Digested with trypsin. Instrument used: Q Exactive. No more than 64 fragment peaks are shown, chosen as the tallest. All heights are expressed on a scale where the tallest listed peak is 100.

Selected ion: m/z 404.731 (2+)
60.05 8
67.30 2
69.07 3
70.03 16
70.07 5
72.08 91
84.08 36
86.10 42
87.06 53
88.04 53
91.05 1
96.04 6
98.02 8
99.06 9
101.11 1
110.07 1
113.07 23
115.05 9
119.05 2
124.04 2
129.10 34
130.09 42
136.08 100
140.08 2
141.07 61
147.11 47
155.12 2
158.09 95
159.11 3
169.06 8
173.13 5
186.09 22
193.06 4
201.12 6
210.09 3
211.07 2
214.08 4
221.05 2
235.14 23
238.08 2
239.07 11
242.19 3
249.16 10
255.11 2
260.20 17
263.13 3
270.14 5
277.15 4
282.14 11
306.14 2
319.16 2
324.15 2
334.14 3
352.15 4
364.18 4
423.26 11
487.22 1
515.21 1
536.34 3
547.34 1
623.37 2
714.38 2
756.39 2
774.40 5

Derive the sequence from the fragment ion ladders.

Precursor record: m/z 404.731 | charge 2+ | neutral mass 807.447 Da.

In the y series, reading runs from the C-terminus and begins at water plus a proton (19.018):
y1 147.11: +128.09 = K
y2 260.20: +113.09 = L/I
y3 423.26: +163.06 = Y
y4 536.34: +113.08 = L/I
y5 623.37: +87.03 = S
From the end of the y ladder to the whole peptide (MH+): 185.08 = a gap that may be A + N, or G + Q (this step gives no order)

These singly charged ions give only part of the sequence: [185.08]SLYLK. Mass does not tell L from I, so L stands for either.

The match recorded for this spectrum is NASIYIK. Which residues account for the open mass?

185.08 = NA (calculated 185.080)
Its calculated mass is 807.449 Da, and the precursor gives 807.447.

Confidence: 0.99
Peak labels: 147.11 (y1) | 260.20 (y2) | 423.26 (y3) | 536.34 (y4) | 623.37 (y5) | 186.09 (b2) | 129.10 (y1-H2O) | 130.09 (y1-NH3) | 242.19 (y2-H2O) | 169.06 (b2-NH3) | 255.11 (b3-H2O) | 87.06 (a1) | 158.09 (a2) | 173.13 (int SI-CO) | 201.12 (int SI) | 249.16 (int IY-CO) | 277.15 (int IY) | 364.18 (int SIY) | 60.05 (imm. S) | 84.08 (imm. K-NH3) | 86.10 (imm. L/I) | 101.11 (imm. K) | 136.08 (imm. Y)